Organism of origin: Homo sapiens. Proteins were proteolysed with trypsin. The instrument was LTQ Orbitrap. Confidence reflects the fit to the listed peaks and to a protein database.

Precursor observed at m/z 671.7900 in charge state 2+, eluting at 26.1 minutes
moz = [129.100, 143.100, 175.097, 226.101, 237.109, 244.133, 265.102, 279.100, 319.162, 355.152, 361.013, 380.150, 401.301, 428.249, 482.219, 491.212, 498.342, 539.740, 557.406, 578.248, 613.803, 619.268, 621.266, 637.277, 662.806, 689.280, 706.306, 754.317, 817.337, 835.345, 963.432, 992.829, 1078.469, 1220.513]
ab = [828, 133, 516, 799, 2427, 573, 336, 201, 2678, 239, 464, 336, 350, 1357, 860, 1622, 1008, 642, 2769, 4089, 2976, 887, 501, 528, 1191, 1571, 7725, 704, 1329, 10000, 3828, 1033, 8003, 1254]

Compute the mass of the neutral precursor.
The calculation (m/z − 1.00728) × 2 returns 1341.565 Da.

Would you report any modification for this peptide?
No, none.

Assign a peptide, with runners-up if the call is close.
TYDKEQSGDGSR
How sure: confident, 99%

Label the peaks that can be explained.
| m/z | ion |
|---|---|
| 835.345 | y8 |
| 1078.469 | y10 |
| 706.306 | y7 |
| 578.248 | y6 |
| 963.432 | y9 |
| 491.212 | y5 |
| 689.280 | y7-NH3 |
| 817.337 | y8-H2O |
| 619.268 | b5-H2O |
| 482.219 | y9^2 |
| 539.740 | y10^2 |
| 637.277 | b5 |
| 621.266 | y11^2 |
| 380.150 | b3 |